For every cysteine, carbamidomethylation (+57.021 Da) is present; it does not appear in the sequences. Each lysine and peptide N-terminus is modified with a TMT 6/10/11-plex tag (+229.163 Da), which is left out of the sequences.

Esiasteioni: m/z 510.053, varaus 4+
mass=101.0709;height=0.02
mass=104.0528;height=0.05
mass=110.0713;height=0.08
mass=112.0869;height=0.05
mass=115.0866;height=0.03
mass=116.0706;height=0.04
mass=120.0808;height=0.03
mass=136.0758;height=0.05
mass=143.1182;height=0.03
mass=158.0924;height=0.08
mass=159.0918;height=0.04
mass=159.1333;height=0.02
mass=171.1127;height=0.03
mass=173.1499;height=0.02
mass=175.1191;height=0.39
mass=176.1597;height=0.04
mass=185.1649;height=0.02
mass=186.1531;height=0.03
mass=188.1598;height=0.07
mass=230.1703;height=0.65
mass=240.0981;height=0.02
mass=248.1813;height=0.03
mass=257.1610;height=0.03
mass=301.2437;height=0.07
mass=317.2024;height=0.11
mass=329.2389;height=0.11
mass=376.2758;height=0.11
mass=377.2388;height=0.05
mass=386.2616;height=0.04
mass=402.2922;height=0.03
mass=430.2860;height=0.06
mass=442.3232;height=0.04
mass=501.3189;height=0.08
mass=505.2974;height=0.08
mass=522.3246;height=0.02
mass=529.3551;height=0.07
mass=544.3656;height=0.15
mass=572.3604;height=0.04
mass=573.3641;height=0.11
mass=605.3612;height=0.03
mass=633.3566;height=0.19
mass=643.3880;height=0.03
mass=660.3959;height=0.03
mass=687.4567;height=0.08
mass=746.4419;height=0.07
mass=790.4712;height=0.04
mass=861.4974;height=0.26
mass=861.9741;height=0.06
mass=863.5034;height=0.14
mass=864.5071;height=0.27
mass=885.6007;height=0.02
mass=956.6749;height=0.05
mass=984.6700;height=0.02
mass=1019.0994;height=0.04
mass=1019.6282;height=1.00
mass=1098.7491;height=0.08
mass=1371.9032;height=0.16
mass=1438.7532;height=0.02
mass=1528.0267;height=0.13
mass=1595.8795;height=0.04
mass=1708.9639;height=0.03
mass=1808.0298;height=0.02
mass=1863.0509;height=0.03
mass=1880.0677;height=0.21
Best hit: VISMEKGGNMKR
Confidence: 90%
Mods: only the fixed ones; Calculated mass: 2036.1843 Da; Matched intensity: 27%; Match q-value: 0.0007
What each peak is: cleaved tag = 230.1703, y1 = 175.1191, b1 = 329.2389, y1-NH3 = 158.0924, a1 = 301.2437, b3 = 529.3551, imm. R-NH3 = 112.0869, imm. M = 104.0528, y10 = 1595.8795, precursor²⁺ = 1019.0994, b2 = 442.3232, y11 = 1708.9639, b4 = 660.3959

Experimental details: Material from Homo sapiens was analysed. Proteins were subjected to digestion with trypsin. What were the spectra measured on? Q Exactive HF-X. Where isotope peaks gave a fragment's charge, it was converted to its singly charged m/z.